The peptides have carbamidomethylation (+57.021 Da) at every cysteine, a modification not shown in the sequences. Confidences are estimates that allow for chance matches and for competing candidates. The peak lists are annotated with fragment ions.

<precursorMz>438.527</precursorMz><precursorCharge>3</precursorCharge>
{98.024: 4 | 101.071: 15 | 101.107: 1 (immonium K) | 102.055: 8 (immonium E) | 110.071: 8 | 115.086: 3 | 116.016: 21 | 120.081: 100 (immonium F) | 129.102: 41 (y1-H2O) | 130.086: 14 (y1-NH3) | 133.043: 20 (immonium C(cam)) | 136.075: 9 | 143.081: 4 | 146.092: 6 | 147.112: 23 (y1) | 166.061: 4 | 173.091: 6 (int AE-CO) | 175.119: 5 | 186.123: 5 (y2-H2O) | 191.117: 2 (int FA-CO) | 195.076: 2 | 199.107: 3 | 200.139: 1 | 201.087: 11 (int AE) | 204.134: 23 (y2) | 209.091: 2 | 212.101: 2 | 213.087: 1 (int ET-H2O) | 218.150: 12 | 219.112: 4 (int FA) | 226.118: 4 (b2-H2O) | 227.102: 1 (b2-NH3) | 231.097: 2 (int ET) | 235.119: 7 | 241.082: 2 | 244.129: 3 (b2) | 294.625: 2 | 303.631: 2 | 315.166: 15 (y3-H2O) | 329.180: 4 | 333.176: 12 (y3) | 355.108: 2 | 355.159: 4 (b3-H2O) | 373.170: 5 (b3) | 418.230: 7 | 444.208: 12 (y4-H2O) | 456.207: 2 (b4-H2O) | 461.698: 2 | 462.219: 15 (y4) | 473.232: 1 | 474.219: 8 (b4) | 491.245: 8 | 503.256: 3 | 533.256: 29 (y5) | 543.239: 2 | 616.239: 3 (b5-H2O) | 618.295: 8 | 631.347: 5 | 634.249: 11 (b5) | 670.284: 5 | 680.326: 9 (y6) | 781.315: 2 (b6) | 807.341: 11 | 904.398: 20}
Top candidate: DKETCFAEEGK (prob. 99%)
PTMs: only the fixed ones; Chemical formula: C54H84N14O22S; Backbone bonds with an ion: 9 of 10; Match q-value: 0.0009; Source protein: Albumin (ALB, P02768); Protein's organism: Homo sapiens; Neutral mass: 1312.559 Da; Peptide ends: one end was not made by the enzyme

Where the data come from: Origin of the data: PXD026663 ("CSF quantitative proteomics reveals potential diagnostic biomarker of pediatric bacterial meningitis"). The sample comes from Homo sapiens. Conditions of this sample: material: cerebrospinal fluid. The proteins had been digested by trypsin. Source instrument: Q Exactive. Where isotope peaks gave a fragment's charge, it was converted to its singly charged m/z.